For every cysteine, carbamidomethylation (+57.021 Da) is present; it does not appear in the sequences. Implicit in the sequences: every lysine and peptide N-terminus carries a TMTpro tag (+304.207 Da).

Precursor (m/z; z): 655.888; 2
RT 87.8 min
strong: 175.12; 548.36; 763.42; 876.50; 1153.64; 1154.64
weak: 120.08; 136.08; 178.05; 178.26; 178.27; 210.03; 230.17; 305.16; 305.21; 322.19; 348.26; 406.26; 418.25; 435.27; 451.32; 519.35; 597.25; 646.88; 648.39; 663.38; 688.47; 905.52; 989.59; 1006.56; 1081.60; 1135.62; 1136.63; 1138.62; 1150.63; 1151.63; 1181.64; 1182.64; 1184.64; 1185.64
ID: TLEDILFR
Probability correct: 99%
Modified residues: only the fixed ones | Elemental formula: C54[13C]7H100N12[15N]2O17 | Bonds covered: 7 of 7 | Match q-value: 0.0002 | Taxon: Mus musculus | Neutral mass: 1309.761 Da
Assignments:
| m/z | ion |
|---|---|
| 548.36 | y4+ |
| 763.42 | b4+ |
| 175.12 | y1+ |
| 876.50 | b5+ |
| 989.59 | b6+ |
| 663.38 | y5+ |
| 305.16 | y2-NH3+ |
| 120.08 | imm(F) |
| 406.26 | b1+ |
| 648.39 | b3+ |
| 905.52 | y7+ |
| 305.21 | cleaved tag |
| 418.25 | y3-NH3+ |
| 322.19 | y2+ |
| 646.88 | precursor-H2O++ |
| 519.35 | b2+ |
| 435.27 | y3+ |

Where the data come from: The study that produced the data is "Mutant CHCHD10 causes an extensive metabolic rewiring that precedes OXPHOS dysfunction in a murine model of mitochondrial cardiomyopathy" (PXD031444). The sample material stems from Mus musculus. Sample conditions: material: heart. Protein cleavage by trypsin. Measured on Orbitrap Fusion Lumos (HCD).